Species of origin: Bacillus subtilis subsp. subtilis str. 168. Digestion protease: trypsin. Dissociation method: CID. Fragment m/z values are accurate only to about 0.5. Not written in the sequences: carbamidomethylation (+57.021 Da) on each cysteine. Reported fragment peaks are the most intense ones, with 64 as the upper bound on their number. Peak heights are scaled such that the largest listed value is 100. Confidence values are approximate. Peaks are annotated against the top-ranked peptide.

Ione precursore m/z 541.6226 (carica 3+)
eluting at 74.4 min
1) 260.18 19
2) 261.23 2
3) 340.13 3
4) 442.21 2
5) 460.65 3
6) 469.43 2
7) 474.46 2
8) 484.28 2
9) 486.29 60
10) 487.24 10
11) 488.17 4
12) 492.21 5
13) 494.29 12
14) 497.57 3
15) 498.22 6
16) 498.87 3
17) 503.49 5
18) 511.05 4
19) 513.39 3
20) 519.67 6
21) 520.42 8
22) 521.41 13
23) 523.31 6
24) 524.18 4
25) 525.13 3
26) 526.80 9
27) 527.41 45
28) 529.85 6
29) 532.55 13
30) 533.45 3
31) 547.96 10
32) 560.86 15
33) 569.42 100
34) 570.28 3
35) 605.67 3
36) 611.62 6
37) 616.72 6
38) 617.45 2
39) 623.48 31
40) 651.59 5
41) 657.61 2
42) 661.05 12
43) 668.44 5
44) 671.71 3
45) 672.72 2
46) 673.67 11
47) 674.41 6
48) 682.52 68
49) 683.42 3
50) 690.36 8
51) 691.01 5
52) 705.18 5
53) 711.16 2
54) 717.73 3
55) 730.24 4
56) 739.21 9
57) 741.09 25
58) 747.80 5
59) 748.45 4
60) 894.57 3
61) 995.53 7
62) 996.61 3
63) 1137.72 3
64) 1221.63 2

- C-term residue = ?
  Lysine [K].

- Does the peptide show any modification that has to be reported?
  Yes. The peptide carries the following: carbamylation on the N-terminus.

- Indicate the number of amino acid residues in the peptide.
  Peptide length = 13 residues.

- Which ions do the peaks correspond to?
  - b9++, 569.42
- b11++, 682.52
- y4, 486.29
- y12++, 741.09
- y2, 260.18
- y12+++, 494.29
- y4 isotope, 487.24
- b12++, 739.21
- y11++, 690.36
- y6, 748.45
- b9, 1137.72

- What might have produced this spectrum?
  (carb)-VTFKREAFDPEIK
P(correct): 85%
Competing matches: -

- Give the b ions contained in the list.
  b9, b11 and b12.

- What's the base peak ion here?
  It is b9++ at m/z 569.42: the first 9 residues (VTFKREAFD), charge 2+.

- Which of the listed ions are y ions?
  y2, y4, y6, y11 and y12.

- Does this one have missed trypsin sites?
  Count: 2. Location: after K4 and R5.